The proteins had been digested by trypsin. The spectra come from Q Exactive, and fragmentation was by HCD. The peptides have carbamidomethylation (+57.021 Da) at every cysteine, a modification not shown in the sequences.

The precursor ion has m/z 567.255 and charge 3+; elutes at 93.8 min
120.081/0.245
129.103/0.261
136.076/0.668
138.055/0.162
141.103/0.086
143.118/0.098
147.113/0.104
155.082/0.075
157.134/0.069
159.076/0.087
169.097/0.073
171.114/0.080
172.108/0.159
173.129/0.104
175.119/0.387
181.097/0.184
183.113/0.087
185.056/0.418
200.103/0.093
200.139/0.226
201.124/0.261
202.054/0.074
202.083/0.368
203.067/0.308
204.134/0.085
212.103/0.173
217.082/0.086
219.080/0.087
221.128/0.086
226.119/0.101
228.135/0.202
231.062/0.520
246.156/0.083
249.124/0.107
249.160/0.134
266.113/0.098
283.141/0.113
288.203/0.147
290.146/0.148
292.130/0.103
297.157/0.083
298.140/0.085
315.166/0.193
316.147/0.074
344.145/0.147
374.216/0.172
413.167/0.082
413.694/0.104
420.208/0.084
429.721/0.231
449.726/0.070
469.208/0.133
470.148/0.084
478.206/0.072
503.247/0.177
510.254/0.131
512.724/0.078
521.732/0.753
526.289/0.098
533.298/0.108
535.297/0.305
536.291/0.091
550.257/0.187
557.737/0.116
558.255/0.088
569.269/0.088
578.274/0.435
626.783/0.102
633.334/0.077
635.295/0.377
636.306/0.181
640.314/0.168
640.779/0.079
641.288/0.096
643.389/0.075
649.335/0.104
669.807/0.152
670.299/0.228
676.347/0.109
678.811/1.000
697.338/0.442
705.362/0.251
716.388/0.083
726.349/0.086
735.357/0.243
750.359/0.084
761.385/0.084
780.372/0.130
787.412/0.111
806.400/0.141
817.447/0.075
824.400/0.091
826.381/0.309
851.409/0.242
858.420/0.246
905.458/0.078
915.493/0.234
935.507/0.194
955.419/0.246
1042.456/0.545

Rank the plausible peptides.
DDLSNLSEEGHEQAR
ID confidence: confident, 99%

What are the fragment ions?
172.108 internal QA-28
173.129 internal LS-28
175.119 y(1)
183.113 internal LS-18
200.103 internal QA
200.139 internal NL-28
201.124 internal LS
202.083 internal SN
203.067 a(2)
217.082 internal SE
228.135 internal NL
231.062 b(2)
246.156 y(2)
297.157 internal LSN-18
315.166 internal LSN
316.147 a(3)
344.145 b(3)
374.216 y(3)
413.167 b(4)-18
413.694 y(7)^2+
469.208 y(8)-18^2+
512.724 y(9)-18^2+
521.732 y(9)^2+
569.269 y(10)-18^2+
578.274 y(10)^2+
626.783 y(11)-17^2+
635.295 y(11)^2+
640.314 y(5)
669.807 y(12)-18^2+
670.299 y(12)-17^2+
678.811 y(12)^2+
697.338 y(6)
726.349 y(13)-18^2+
735.357 y(13)^2+
826.381 y(7)
955.419 y(8)
1042.456 y(9)

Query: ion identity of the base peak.
m/z 678.811 is y(12)^2+: the last 12 residues (SNLSEEGHEQAR), charge 2+.

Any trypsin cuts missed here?
There are none.

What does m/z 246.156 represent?
You are looking at y(2) at m/z 246.156, which corresponds to the last 2 residues (AR), charge 1+.